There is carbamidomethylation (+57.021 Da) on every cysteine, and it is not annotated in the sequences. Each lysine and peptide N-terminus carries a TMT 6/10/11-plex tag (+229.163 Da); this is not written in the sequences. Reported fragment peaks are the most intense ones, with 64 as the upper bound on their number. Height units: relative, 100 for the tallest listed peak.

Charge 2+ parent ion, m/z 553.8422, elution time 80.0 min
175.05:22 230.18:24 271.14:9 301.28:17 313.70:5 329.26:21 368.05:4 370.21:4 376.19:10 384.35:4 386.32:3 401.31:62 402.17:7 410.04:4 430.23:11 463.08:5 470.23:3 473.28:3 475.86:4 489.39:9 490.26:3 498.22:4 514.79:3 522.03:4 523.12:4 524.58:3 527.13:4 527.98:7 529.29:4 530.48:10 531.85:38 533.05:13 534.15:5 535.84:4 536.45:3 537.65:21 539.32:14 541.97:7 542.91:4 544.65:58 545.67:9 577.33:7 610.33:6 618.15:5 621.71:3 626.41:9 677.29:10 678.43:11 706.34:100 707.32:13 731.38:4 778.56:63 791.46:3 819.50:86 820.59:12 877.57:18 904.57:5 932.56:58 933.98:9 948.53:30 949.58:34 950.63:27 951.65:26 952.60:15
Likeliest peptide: VTFELLR 0.99
Modifications: only the fixed ones; Chemical formula: C49[13C]4H88N11[15N]O13; Calculated mass: 1105.6698 Da; Error: +0.0 ppm; Bonds covered: 6 of 6; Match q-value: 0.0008; Protein match: Alpha-1B-glycoprotein (A1BG, P04217); Protein positions: 430-436; Peptide ends: one end was not made by the enzyme
Peak annotations:
175.05 22 y1
230.18 24 none
271.14 9 y2-17
301.28 17 a1
313.70 5 none
329.26 21 b1
368.05 4 none
370.21 4 none
376.19 10 none
384.35 4 y3-17
386.32 3 none
401.31 62 y3
402.17 7 none
410.04 4 none
430.23 11 b2
463.08 5 none
470.23 3 none
473.28 3 none
475.86 4 none
489.39 9 none
490.26 3 none
498.22 4 none
514.79 3 none
522.03 4 none
523.12 4 none
524.58 3 none
527.13 4 none
527.98 7 none
529.29 4 none
530.48 10 y4
531.85 38 none
533.05 13 none
534.15 5 none
535.84 4 none
536.45 3 none
537.65 21 none
539.32 14 none
541.97 7 none
542.91 4 none
544.65 58 parent-18(2+)
545.67 9 none
577.33 7 b3
610.33 6 none
618.15 5 none
621.71 3 none
626.41 9 none
677.29 10 y5
678.43 11 a4
706.34 100 b4
707.32 13 b4+i
731.38 4 none
778.56 63 y6
791.46 3 a5
819.50 86 b5
820.59 12 b5+i
877.57 18 none
904.57 5 a6
932.56 58 b6
933.98 9 none
948.53 30 none
949.58 34 none
950.63 27 none
951.65 26 none
952.60 15 none

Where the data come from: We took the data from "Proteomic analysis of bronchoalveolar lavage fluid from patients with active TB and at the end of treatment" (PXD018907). Origin (species): Homo sapiens. Sample conditions: material: bronchoalveolar lavage fluid supernatant; mixed groups: active TB pretreatment and end of treatment in one TMT set; extract: albumin and IgG depleted, C18 StageTip fractionated peptides; fraction: fraction 6. Protease used: trypsin. Instrument: Orbitrap Fusion Lumos (fragmentation by CID). Fragment masses are of low resolution, good to about 0.5 m/z.